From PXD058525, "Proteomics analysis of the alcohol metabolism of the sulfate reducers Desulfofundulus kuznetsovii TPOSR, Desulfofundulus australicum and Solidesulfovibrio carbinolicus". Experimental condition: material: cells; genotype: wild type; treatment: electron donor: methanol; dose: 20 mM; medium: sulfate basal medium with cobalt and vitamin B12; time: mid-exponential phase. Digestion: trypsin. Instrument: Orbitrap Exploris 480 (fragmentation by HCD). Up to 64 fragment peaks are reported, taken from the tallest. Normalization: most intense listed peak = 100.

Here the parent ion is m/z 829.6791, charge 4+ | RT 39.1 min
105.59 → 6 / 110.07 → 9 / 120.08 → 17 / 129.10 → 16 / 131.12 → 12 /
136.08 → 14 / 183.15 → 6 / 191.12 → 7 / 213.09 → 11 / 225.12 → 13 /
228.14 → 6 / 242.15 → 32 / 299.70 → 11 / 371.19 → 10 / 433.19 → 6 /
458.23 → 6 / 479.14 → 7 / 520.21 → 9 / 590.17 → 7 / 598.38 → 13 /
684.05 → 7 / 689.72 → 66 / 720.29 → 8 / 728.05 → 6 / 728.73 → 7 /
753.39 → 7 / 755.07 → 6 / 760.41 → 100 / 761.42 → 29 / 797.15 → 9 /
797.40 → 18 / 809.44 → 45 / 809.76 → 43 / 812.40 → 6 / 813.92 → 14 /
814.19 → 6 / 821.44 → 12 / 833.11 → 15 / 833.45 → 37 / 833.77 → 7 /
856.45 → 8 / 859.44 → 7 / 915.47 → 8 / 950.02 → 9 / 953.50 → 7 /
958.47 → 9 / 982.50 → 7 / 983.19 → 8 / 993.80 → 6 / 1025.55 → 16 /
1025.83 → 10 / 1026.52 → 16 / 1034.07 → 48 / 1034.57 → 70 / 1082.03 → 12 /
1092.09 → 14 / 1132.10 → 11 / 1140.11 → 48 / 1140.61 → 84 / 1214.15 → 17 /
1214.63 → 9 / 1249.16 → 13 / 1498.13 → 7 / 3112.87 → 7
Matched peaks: y20^3 (760.41) | y20^2 13C (1140.61) | y18^2 13C (1034.57) | y18^3 (689.72) | y20^2 (1140.11) | y18^2 (1034.07) | y21^3 (809.44) | y22^3 13C (833.45) | b2 (242.15) | immonium F (120.08) | y18-NH3^2 (1025.55) | y22^3 (833.11) | y5 (598.38) | y22^2 (1249.16) | b2-NH3 (225.12) | y5^2 (299.70) | internal PD (213.09) | b3 (371.19) | y16^2 (950.02) | b6 (720.29) | y25^3 (953.50) | y26^3 (982.50) | y19^3 (728.05) | b4 (458.23)
Best candidate: IQESDM[Oxidation]VAFPDPATFQLVAWRPSDRPVAR
Confidence in the match: probable
Mods: oxidation on M6 | Formula: C148H227N41O44S | Error: +11.0 ppm | Matched intensity: 62% | Cleavages seen: 11 of 28 | Residues whose order the peaks leave open: I1-Q2, D5-M6, P12-A13, T14-D24, R25-R29